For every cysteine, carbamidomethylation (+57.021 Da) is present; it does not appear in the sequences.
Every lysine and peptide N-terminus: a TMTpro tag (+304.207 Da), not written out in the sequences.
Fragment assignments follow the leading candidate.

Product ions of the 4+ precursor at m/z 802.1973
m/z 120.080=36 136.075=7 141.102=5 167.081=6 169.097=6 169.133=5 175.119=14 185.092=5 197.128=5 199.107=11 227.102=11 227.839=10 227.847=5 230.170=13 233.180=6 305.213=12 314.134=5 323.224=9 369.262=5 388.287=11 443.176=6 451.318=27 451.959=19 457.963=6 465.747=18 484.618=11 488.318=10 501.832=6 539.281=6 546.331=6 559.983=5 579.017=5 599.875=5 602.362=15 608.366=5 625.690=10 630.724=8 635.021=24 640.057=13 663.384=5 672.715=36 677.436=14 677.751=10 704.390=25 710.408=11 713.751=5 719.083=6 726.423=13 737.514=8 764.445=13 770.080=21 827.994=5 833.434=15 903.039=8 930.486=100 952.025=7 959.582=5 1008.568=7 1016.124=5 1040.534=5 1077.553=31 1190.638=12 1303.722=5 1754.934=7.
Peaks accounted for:
y8: 930.486
imm F: 120.080
b10^3: 672.715
y9: 1077.553
y6: 704.390
b9^3: 635.021
y8^2: 465.747
y7: 833.434
b4-98^2: 677.436
y1: 175.119
b4^2: 726.423
whole tag: 305.213
y10: 1190.638
internal-PE: 227.102
internal-PE-28: 199.107
b4^3: 484.618
b11^3: 710.408
y4: 488.318
b9-98^2: 903.039
b1: 737.514
b9^2: 952.025
b10^2: 1008.568
y16: 1754.934
internal-PA: 169.097
y9^2: 539.281
internal-PESE: 443.176
b10-98^2: 959.582
y11: 1303.722
b1^2: 369.262
b11-98^2: 1016.124
internal-PES: 314.134
internal-PA-28: 141.102
b6^3: 559.983
First choice: KKS[Phospho]DPEGPALLFPESELSIR
Estimated confidence: confident
Other possibilities: nothing close
Monoisotopic mass: 3204.7617 Da | Share of listed intensity explained: 64% | Backbone bonds with an ion: 11 of 19 | Organism: Homo sapiens | Measured neutral mass: 3204.760 Da

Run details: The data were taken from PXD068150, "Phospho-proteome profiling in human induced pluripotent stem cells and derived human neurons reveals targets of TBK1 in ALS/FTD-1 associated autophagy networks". This one is from Homo sapiens. Sample conditions: method: TMTpro 18-plex, Orbitrap HCD MS2. The proteins were cleaved with trypsin. Fragmentation mode: HCD.